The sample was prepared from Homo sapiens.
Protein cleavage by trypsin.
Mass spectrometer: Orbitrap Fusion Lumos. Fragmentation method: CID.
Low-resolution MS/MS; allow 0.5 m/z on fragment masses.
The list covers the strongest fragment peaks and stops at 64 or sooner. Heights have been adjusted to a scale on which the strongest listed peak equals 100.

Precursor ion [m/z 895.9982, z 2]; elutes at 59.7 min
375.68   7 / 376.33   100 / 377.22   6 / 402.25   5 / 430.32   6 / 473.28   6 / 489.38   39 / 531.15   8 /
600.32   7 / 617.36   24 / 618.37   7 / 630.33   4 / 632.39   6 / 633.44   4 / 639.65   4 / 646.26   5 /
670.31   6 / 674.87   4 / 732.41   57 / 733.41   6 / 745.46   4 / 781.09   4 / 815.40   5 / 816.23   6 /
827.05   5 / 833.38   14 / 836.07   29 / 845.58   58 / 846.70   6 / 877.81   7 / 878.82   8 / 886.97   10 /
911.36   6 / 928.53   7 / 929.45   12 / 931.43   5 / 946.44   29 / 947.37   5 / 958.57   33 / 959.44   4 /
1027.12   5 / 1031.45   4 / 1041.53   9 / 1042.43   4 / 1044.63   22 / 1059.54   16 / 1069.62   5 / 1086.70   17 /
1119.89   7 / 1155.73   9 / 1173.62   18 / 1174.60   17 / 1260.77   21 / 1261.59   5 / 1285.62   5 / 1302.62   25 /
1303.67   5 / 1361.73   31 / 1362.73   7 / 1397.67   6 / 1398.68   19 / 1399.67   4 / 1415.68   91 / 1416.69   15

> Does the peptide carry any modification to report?
Yes, a TMT 6/10/11-plex tag on K14.

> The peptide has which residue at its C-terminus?
K (lysine).

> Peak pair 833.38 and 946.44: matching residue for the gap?
A residue mass of 113.08, that of leucine or isoleucine (L/I), matches the observed gap of 113.06.

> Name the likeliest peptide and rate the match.
MANITSSQILDQLK[TMT6plex]
Estimated probability: 99%
Lower-ranked matches: n/a

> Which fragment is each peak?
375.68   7 none / 376.33   100 y1 / 377.22   6 y1 isotope / 402.25   5 a4 / 430.32   6 b4 / 473.28   6 none / 489.38   39 y2 / 531.15   8 b5 /
600.32   7 b6-H2O / 617.36   24 y3 / 618.37   7 none / 630.33   4 none / 632.39   6 none / 633.44   4 none / 639.65   4 none / 646.26   5 none /
670.31   6 none / 674.87   4 none / 732.41   57 y4 / 733.41   6 y4 isotope / 745.46   4 none / 781.09   4 none / 815.40   5 b8-H2O / 816.23   6 none /
827.05   5 none / 833.38   14 b8 / 836.07   29 none / 845.58   58 y5 / 846.70   6 y5 isotope / 877.81   7 none / 878.82   8 none / 886.97   10 precursor-H2O++ /
911.36   6 none / 928.53   7 b9-H2O / 929.45   12 b9-NH3 / 931.43   5 none / 946.44   29 b9 / 947.37   5 b9 isotope / 958.57   33 y6 / 959.44   4 y6 isotope /
1027.12   5 none / 1031.45   4 none / 1041.53   9 b10-H2O / 1042.43   4 none / 1044.63   22 none / 1059.54   16 b10 / 1069.62   5 y7-NH3 / 1086.70   17 y7 /
1119.89   7 none / 1155.73   9 y8-H2O / 1173.62   18 y8 / 1174.60   17 b11 / 1260.77   21 y9 / 1261.59   5 y9 isotope / 1285.62   5 b12-NH3 / 1302.62   25 b12 /
1303.67   5 b12 isotope / 1361.73   31 y10 / 1362.73   7 y10 isotope / 1397.67   6 b13-H2O / 1398.68   19 b13-NH3 / 1399.67   4 b13-NH3 isotope / 1415.68   91 b13 / 1416.69   15 b13 isotope

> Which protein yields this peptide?
Ubiquitin-associated protein 2 (UBAP2, Q5T6F2), residues 368 to 381.

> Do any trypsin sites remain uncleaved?
Zero missed sites.